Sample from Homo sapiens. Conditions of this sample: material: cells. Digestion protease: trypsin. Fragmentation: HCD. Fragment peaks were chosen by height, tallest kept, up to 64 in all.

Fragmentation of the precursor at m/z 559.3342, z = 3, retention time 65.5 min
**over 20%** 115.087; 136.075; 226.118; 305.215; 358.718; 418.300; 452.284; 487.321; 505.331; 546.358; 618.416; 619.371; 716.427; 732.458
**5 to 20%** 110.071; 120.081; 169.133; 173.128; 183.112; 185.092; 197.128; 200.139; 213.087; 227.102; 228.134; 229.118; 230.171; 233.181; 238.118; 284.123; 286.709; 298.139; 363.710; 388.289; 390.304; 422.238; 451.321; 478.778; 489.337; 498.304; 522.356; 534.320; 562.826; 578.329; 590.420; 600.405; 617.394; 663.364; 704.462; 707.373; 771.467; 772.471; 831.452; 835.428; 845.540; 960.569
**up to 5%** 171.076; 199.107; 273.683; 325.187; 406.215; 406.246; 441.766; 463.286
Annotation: y1 +K(tmtpro) (451.32), y2 +A (522.36), y3 +D(-h2o) (619.37), y4 +P (716.43), y4^2 (358.72), y5 +D (831.45), b1 +(tmtpro)-L (418.30), b2 +S (505.33), b3 +L (618.42), b4 +N (732.46), b5 +I (845.54), b6 +D (960.57), b2-H2O (487.32), b3-H2O (600.41), a1 (390.30), a3 (590.42), a4 (704.46), int(DP-CO) (185.09), int(LN-CO) (200.14), int(DP) (213.09), int(LN) (228.13), int(ID) (229.12), tag ion (305.22)
Plausible peptides:
#1 (tmtpro)-LSLNIDPD(-h2o)AK(tmtpro) (0.90)
Modified residues: a TMTpro tag on the N-terminus, dehydration on D8 and a TMTpro tag on K10
Monoisotopic mass: 1674.9802 Da
Error: +0.4 ppm
Backbone bonds with an ion: 9 of 9
Species: Homo sapiens